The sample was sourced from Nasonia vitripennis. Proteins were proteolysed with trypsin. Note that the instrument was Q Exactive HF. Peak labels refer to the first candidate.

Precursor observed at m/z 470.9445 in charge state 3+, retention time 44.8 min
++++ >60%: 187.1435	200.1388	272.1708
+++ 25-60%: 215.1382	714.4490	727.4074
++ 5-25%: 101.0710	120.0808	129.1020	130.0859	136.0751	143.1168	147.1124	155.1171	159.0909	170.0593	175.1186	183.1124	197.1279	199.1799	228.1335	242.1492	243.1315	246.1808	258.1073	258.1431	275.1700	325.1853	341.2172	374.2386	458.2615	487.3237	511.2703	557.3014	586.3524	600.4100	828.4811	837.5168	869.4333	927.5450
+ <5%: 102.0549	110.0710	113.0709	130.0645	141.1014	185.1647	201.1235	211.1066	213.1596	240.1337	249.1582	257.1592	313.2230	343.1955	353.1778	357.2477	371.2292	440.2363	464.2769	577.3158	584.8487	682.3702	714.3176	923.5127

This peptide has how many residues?
Residue count: 13.

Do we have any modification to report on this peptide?
No reportable modification.

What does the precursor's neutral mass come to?
The calculation (m/z − 1.00728) × 3 returns 1409.812 Da.

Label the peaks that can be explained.
147.1124  y1
246.1808  y2
458.2615  y4
586.3524  y5
828.4811  y7
927.5450  y8
464.2769  y8++
371.2292  y10+++
584.8487  y11++
243.1315  b2
129.1020  y1-H2O
130.0859  y1-NH3
343.1955  y3-H2O
353.1778  b4-H2O
215.1382  a2
102.0549  imm. E

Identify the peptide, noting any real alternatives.
LEGAIVIEKPDVK (firm, 99%)
Probably mixed in: NINLIVQK [z=2] - b2 228.1335, y2 275.1700, y3 374.2386, y4 487.3237, y5 600.4100, y6 714.4490